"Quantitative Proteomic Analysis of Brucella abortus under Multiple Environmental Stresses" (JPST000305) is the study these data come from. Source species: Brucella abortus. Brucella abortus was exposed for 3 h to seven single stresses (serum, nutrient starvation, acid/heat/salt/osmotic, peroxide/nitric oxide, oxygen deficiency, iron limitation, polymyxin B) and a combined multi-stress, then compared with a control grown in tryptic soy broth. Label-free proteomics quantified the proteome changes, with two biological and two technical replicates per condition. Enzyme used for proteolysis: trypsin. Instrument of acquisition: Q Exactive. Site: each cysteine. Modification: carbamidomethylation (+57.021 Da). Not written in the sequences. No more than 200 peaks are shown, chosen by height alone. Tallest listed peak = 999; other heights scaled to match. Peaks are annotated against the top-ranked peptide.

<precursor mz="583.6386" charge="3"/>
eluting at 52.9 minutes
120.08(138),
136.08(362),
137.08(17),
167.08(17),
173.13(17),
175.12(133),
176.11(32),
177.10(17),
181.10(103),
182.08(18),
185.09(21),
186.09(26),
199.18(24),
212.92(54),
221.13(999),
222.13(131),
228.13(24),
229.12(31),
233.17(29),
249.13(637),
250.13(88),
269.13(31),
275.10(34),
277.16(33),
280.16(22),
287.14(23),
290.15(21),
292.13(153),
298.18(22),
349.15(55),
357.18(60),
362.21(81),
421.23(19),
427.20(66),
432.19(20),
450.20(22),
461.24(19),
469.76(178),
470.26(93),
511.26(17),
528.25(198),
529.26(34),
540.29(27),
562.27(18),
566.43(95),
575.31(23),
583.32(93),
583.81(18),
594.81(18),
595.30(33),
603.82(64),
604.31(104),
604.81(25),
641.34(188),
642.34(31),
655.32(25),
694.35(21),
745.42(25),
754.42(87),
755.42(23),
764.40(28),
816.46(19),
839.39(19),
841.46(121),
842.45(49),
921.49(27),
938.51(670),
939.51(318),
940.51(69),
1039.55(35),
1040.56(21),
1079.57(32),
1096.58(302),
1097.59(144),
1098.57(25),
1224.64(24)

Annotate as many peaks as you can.
175.12	y1 +R
290.15	y2 +D
427.20	y3 +H
528.25	y4 +T
641.34	y5 +L
754.42	y6 +L
841.46	y7 +S
421.23	y7(2+)
938.51	y8 +P
469.76	y8(2+)
1039.55	y9 +T
1096.58	y10 +G
1224.64	y11 +Q
694.35	y12(2+) +Y
362.21	b3 +TFL
461.24	y8-NH3(2+)
603.82	y11-H2O(2+)
604.31	y11-NH3(2+)
221.13	a2
167.08	internal-PS-H2O
185.09	internal-PS
186.09	internal-QG
269.13	internal-QGT-H2O
277.16	internal-LY
287.14	internal-QGT
292.13	internal-YQ
349.15	internal-YQG
450.20	internal-YQGT
120.08	F immonium
136.08	Y immonium
137.08	Y immonium iso1
222.13	a2 iso1
470.26	y8(2+) iso1
529.26	y4 iso1
604.81	y11-NH3(2+) iso1
642.34	y5 iso1
755.42	y6 iso1
939.51	y8 iso1
940.51	y8 iso2
1040.56	y9 iso1
1097.59	y10 iso1

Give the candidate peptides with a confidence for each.
- TFLYQGTPSLLTHDR, probability 0.99